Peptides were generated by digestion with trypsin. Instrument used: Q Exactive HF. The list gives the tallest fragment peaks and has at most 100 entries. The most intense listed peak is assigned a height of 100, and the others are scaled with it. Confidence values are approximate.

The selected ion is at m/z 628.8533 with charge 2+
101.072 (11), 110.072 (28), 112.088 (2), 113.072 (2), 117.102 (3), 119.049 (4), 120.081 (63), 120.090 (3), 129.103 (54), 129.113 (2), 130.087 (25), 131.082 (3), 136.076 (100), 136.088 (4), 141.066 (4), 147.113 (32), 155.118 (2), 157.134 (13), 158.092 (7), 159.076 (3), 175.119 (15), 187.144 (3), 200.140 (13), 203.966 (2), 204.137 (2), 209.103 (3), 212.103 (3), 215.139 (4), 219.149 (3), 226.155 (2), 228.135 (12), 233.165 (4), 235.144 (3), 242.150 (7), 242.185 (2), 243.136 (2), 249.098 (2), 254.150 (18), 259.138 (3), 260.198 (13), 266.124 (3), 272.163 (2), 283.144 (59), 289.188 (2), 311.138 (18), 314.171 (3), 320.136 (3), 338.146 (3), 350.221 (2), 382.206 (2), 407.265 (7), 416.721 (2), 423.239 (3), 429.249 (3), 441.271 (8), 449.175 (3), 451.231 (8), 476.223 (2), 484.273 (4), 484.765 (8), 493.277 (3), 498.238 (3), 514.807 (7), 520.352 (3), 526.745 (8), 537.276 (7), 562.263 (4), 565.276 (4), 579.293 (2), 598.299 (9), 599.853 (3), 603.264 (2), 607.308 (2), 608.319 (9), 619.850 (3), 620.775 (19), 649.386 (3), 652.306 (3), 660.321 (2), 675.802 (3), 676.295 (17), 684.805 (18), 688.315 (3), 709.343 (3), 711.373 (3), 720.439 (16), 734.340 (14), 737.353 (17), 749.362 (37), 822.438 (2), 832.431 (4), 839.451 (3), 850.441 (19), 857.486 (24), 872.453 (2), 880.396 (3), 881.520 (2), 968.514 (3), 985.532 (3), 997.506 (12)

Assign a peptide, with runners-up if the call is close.
GTLQHAEIFLK
Match confidence: 99%

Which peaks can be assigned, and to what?
- 101.07: imm Q
- 110.07: imm H
- 120.08: imm F
- 129.10: y1-H2O
- 130.09: y1-NH3
- 131.08: a2
- 141.07: b2-H2O
- 147.11: y1
- 159.08: b2
- 242.19: y2-H2O
- 254.15: b3-H2O
- 260.20: y2
- 272.16: b3
- 314.17: internal AEI
- 320.14: internal HAE-H2O
- 338.15: internal HAE
- 382.21: b4-H2O
- 407.27: y3
- 416.72: b8-H2O++
- 429.25: y7++
- 451.23: internal HAEI
- 484.27: y8-H2O++
- 484.77: y8-NH3++
- 493.28: y8++
- 520.35: y4
- 537.28: b5
- 608.32: b6
- 619.85: p-H2O++
- 649.39: y5
- 720.44: y6
- 737.35: b7
- 832.43: b8-H2O
- 850.44: b8
- 857.49: y7
- 968.51: y8-NH3
- 985.53: y8
- 997.51: b9

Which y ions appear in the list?
y1, y2, y3, y4, y5, y6, y7 and y8.

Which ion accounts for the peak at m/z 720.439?
m/z 720.439: y6, the last 6 residues (AEIFLK), charge 1+.

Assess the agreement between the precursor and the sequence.
Theoretical m/z = 628.8535, thus error = -0.3 ppm.

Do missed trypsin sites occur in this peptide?
No.